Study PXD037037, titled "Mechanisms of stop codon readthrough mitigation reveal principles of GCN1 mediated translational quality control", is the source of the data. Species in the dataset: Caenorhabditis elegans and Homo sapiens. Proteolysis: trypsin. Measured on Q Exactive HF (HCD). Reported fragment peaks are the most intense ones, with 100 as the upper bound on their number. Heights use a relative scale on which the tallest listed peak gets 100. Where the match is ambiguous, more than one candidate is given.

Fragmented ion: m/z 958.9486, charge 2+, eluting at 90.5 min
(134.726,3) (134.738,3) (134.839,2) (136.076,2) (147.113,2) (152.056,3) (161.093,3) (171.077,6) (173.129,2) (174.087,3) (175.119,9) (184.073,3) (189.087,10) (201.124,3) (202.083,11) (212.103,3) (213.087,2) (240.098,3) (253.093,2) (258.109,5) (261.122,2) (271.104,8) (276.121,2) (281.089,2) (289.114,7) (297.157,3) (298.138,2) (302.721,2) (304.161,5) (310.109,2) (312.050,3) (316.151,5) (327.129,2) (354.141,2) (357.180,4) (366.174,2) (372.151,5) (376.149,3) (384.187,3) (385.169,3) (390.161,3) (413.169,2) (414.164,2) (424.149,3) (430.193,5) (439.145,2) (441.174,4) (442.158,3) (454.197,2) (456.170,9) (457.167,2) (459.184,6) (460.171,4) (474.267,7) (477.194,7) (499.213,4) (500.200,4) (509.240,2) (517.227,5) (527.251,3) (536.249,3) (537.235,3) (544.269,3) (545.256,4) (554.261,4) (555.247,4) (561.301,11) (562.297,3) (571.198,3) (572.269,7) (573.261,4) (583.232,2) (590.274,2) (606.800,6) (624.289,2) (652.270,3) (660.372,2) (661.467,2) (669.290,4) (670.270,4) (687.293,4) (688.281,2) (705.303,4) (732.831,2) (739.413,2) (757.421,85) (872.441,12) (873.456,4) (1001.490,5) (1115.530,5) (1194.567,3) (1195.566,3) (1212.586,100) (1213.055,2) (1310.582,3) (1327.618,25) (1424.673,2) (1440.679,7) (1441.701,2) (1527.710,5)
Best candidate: TSSNSLDPNEDPVSGLER (confident, 99%)
Modifications: none
Elemental formula: C77H125N23O34
Monoisotopic mass: 1915.8759 Da
Precursor mass error: +3.5 ppm
Observed mass: 1915.883 Da
Order not shown by the fragments: T1-S2, G15-L16
Assignments: y11 1212.59; y7 757.42; y12 1327.62; y8 872.44; int(SN) 202.08; y5 561.30; b2 189.09; y1 175.12; int(DPNE) 456.17; int(SSN-H2O) 271.10; y13 1440.68; y4 474.27; int(SSN) 289.11; b5 477.19; b6-H2O 572.27; b5-H2O 459.18; b2-H2O 171.08; y11++ 606.80; b4-H2O 372.15; y9 1001.49; int(NSLD) 430.19; y10 1115.53; y2 304.16; y14 1527.71; int(SLD) 316.15; b3-H2O 258.11; b7-H2O 687.29; b6-NH3 573.26; b7 705.30; b5-NH3 460.17; int(SSNS) 376.15; y11-NH3 1195.57; b4 390.16; a2 161.09; int(SL) 201.12; y12-NH3 1310.58; int(PN) 212.10; int(SN-H2O) 184.07; y5-NH3 544.27; int(SN-CO) 174.09; y11-H2O 1194.57; y6 660.37; int(DPN) 327.13; b6 590.27; b7-NH3 688.28; int(SLD-H2O) 298.14; int(DP) 213.09; int(SL-CO) 173.13; y7-H2O 739.41; b3 276.12